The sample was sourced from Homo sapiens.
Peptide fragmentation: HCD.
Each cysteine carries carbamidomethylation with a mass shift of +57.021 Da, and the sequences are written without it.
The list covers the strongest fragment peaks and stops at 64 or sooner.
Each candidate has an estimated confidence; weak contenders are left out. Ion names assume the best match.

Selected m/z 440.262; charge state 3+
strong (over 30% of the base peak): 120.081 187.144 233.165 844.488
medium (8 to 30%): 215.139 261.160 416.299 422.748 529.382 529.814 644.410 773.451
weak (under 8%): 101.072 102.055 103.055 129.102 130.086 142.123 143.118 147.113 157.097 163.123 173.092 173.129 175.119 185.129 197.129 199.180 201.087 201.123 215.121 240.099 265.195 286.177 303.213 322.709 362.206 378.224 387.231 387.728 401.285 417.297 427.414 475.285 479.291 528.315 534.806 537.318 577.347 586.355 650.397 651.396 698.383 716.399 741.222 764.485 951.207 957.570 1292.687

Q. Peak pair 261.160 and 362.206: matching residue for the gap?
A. The gap amounts to 101.046; the matching residue is threonine (T) at residue mass 101.048.

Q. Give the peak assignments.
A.
y1 +K 147.113
y2 +R 303.213
y3 +L 416.299
y4 +I 529.382
y4^2 265.195
y5 +D 644.410
y5^2 322.709
y6 +E 773.451
y6^2 387.231
y7 +A 844.488
y7^2 422.748
y8 +L 957.570
y8^2 479.291
y9^2 +T 529.814
y10^2 +L 586.355
b2 +FL 261.160
b3 +T 362.206
b4 +L 475.285
y1-H2O 129.102
y1-NH3 130.086
y6-H2O^2 378.224
y10-H2O^2 577.347
b5-H2O 528.315
a2 233.165
int(AE-CO) 173.092
int(LA) 185.129
int(LT-CO) 187.144
int(LT-H2O) 197.129
int(AE) 201.087
int(LT) 215.139
int(TLA) 286.177
Imm-E 102.055
Imm-F 120.081

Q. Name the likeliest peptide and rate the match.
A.
1) FLTLAEDILRK [high]

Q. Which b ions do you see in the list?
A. b2, b3 and b4.

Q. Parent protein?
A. Ras-related protein Rab-10 (RAB10, P61026), residues 163 to 173.